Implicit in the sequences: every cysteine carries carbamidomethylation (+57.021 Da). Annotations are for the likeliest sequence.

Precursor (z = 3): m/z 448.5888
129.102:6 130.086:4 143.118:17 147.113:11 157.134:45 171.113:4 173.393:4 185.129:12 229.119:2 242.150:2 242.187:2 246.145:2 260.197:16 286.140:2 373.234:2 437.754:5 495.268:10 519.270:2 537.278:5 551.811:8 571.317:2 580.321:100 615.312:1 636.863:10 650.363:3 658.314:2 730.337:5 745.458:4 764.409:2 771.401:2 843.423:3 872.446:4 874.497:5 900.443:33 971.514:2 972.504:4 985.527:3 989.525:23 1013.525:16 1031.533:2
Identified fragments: 580.32 -> y10++, 157.13 -> a2, 989.53 -> y8, 143.12 -> internal LG-CO, 260.20 -> y2, 185.13 -> b2, 147.11 -> y1, 495.27 -> y8++, 636.86 -> y11++, 551.81 -> y9++, 129.10 -> y1-H2O, 437.75 -> y7++, 874.50 -> y7, 745.46 -> y6, 130.09 -> y1-NH3, 171.11 -> internal LG, 972.50 -> y8-NH3, 971.51 -> y8-H2O, 373.23 -> y6++, 286.14 -> internal GID, 242.19 -> y2-H2O, 229.12 -> internal ID, 571.32 -> y10-H2O++, 242.15 -> b3
Putative IDs:
1) ALGIDESRLEIK | 99%
Modifications: none
Monoisotopic mass: 1342.7456 Da
Bonds covered: 8 of 11
Source protein: Arginine--tRNA ligase (argS, A0A0D8FYN6)
Position in protein: 339-350
Observed mass: 1342.745 Da
Order not shown by the fragments: S7-E10

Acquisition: Origin (species): Ferrimicrobium acidiphilum DSM 19497. The sample: run type: fraction series; strain: DSM 19497; material: cells; fraction: basic reverse phase fraction 08. Digestion enzyme: trypsin. The instrument in this experiment was Orbitrap Fusion; ions were fragmented by HCD.